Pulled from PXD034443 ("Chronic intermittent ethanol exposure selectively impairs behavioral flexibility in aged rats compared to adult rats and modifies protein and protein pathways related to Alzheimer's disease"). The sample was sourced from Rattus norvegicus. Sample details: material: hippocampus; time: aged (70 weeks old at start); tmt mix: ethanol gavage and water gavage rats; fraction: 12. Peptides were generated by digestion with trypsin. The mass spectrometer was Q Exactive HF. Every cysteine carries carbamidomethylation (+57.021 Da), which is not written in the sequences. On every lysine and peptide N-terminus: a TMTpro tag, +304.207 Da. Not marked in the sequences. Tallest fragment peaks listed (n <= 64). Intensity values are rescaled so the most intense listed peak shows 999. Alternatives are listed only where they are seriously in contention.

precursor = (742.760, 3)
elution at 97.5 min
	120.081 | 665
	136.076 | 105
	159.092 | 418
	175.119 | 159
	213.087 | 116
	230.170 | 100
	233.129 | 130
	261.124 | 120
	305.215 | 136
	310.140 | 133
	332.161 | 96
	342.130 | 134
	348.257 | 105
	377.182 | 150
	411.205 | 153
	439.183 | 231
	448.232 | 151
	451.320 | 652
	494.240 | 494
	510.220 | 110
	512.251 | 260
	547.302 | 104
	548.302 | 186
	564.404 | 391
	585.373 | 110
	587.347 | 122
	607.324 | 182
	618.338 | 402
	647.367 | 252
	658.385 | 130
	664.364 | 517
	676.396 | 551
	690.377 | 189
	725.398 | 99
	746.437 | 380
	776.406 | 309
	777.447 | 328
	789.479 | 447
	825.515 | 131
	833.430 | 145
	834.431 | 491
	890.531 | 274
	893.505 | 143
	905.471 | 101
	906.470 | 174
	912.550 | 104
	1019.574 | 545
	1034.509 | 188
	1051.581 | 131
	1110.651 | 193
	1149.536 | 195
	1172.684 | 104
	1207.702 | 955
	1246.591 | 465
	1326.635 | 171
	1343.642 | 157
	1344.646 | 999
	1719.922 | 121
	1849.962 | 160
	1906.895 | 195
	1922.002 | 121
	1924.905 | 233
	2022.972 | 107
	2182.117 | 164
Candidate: PFDLLEPPTSGGFLK (50%); PFDILEPPTSGGFLK (50%)
Precursor neutral mass: 2225.258 Da
What each peak is, assuming the first: immonium F at 120.08, tag ion at 305.22, y(1) at 451.32, y(2) at 564.40, b(3) at 664.36, b(4) at 777.45, y(5) at 825.52, b(5) at 890.53, y(6) at 912.55, b(6) at 1019.57, y(8) at 1110.65, y(9) at 1207.70